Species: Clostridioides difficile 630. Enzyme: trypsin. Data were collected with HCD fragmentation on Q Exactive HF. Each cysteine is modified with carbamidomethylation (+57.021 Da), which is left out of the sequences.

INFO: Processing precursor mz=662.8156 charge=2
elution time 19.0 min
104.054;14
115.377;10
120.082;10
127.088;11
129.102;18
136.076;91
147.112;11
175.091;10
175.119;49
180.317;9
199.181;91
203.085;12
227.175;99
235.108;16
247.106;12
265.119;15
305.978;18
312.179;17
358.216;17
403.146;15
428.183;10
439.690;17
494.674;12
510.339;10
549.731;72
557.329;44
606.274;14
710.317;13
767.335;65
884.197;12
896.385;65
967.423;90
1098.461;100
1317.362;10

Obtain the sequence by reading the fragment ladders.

In neutral form, the 2+ precursor at m/z 662.8156 has a mass of 1323.617 Da.

y ladder, starting at 19.018 for water plus a proton, read from the C-terminus:
y1 175.119: +156.101 = R
y2 312.179: +137.060 = H
y(n) 710.317: +398.138 = residues not identified by this step
y(n) 767.335: +57.018 = G
y(n) 896.385: +129.050 = E
y(n) 967.423: +71.038 = A
y(n) 1098.461: +131.038 = M
From the end of the y ladder to the whole peptide (MH+): 226.16 = maybe L/I + L/I

In the b series, reading runs from the N-terminus and begins at a proton (1.007):
b2 227.175: +226.168 = maybe L/I + L/I
b3 358.216: +131.041 = M

So far the sequence reads {226.168}MAEG{398.138}HR, with masses in place of the unread parts.

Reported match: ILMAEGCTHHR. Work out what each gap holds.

226.168: IL, 226.168 by calculation
398.138: C(+57.02)TH, 398.137 by calculation
Total: 1323.618 Da calculated, 1323.617 Da from the precursor.

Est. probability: 0.99
Assignments:
104.054 → immonium M
175.091 → int(MA-CO)
175.119 → y1
199.181 → a2
203.085 → int(MA)
227.175 → b2
312.179 → y2
358.216 → b3
439.690 → y7-H2O^2
549.731 → y9^2
606.274 → y10^2
710.317 → y5
767.335 → y6
896.385 → y7
967.423 → y8
1098.461 → y9